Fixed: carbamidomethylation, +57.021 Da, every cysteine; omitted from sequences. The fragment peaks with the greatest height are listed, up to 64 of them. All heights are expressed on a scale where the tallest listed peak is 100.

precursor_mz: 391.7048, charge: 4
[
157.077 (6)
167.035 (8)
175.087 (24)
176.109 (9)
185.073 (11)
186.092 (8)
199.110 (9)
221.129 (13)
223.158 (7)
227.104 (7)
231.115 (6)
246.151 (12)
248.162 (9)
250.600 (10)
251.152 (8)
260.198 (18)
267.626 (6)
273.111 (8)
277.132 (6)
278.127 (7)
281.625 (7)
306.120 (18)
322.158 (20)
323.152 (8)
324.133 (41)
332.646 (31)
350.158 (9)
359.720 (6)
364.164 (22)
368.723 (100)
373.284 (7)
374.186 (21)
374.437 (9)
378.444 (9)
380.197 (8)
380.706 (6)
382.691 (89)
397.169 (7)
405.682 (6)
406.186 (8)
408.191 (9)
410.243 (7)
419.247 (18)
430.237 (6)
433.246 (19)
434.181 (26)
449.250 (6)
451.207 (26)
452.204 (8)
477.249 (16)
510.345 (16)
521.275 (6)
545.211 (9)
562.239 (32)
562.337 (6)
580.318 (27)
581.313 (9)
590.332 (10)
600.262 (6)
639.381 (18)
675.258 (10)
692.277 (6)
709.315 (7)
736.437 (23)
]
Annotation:
ion	m/z
y2	260.198
y3	373.284
y4	510.345
y5	639.381
y6	736.437
y6(2+)	368.723
y6(3+)	246.151
y7(2+)	419.247
b3	324.133
b6(2+)	364.164
y6-H2O(2+)	359.720
y7-H2O(2+)	410.243
b3-H2O	306.120
b4-H2O	434.181
b5-H2O	562.239
b5-H2O(2+)	281.625
b6-H2O	709.315
b7-H2O(2+)	405.682
int(TP)	199.110
int(HI-CO)	223.158
int(PE)	227.104
int(HI)	251.152
int(EHI)	380.197
int(GHQQ)	451.207
int(PEHI)	477.249
int(PEHIL)	590.332
Putative peptide: EGHQQFTPEHILK
Confidence in the match: 99%
Modifications: none
Elemental formula: C70H106N20O21
Calculated mass: 1562.7841 Da
Mass error: +3.8 ppm
Matched intensity: 50%
Bonds covered: 7 of 12
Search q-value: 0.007
Protein: Chaperone protein ClpB (clpB, A0ABX6ENM8)
Location: 24-36
Taxon: Methylocystis rosea
Precursor neutral mass: 1562.790 Da
Order not shown by the fragments: E1-H3, Q4-F6, L12-K13

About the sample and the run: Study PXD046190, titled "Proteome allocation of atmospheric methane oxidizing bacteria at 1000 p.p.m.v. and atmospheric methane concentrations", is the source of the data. The study's record names Methylocystis rosea SV97 and Methylocapsa palsarum. The sample: strain: MG08; material: cells from filter culture. Enzyme: trypsin. Which instrument and fragmentation? Orbitrap Exploris 480 and HCD.